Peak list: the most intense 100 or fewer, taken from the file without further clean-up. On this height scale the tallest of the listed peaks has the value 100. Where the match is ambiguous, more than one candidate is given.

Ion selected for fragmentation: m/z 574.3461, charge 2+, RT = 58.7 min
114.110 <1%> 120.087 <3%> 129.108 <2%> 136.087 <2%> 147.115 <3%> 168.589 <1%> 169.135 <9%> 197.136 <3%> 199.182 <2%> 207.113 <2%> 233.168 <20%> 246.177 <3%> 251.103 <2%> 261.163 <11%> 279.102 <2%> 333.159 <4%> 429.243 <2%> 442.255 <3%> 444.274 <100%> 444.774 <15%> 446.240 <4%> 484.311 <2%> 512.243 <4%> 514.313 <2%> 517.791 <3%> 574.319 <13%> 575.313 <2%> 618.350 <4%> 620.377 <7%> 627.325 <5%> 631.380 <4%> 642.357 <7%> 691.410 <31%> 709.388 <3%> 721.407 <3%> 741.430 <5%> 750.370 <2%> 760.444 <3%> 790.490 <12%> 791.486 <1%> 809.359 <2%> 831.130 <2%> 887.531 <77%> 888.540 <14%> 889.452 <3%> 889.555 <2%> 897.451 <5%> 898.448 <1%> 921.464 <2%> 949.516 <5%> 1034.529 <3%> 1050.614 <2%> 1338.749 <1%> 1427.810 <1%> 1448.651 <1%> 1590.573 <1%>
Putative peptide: LFPVAFNLVK, 99%
PTMs: none
Theoretical neutral mass: 1146.6801 Da
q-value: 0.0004
Observed mass: 1146.678 Da
Order not fixed by the main ion series: L1-F2, F6-L8
Ions assigned: 444.274 [y8++], 887.531 [y8], 691.410 [y6], 233.168 [a2], 444.774 [y8++ 13C], 888.540 [y8 13C], 790.490 [y7], 261.163 [b2], 620.377 [y5], 446.240 [internal AFNL], 333.159 [internal AFN], 246.177 [y2], 147.115 [y1], 791.486 [y7 13C]

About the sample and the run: The peptides come from proteins digested with trypsin.